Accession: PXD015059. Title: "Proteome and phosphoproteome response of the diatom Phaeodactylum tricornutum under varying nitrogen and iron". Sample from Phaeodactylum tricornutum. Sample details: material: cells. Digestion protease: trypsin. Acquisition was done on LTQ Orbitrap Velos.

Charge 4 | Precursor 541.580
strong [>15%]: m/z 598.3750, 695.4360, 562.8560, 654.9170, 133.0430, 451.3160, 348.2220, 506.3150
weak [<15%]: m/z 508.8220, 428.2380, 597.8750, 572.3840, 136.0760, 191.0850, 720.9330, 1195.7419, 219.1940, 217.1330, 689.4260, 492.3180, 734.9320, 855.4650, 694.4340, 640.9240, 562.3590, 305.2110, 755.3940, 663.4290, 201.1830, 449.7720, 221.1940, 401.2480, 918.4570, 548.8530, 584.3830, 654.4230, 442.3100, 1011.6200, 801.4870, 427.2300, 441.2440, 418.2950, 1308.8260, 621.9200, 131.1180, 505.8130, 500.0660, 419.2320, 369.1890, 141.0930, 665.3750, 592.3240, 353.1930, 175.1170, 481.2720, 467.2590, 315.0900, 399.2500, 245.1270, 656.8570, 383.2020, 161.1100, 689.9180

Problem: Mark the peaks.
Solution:
ion	m/z
y1 +K[iTRAQ8plex]	451.3160
y3 +PF	695.4360
y3(2+)	348.2220
y4 +C[Carbamidomethyl]	855.4650
y4(2+)	428.2380
b5	801.4870
b5(2+)	401.2480
b6(2+) +P	449.7720
b7 +I	1011.6200
b7(2+)	506.3150
b8(2+) +L	562.8560
b9 +A	1195.7419
b10 +L	1308.8260
b10(2+)	654.9170
b11(2+) +C[Carbamidomethyl]	734.9320
internal PF-CO	217.1330
internal PF	245.1270
C(cam) immonium	133.0430
intact tag	305.2110

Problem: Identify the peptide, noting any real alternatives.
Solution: {"[iTRAQ8plex]-SRPGVPILALC[Carbamidomethyl]PFK[iTRAQ8plex]": "99%"}

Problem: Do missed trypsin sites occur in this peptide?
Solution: The peptide contains none.

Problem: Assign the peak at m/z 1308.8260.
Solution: The signal at m/z 1308.8260 corresponds to b10, namely the first 10 residues (SRPGVPILAL), charge 1+.

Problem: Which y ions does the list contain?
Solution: y1, y3 and y4.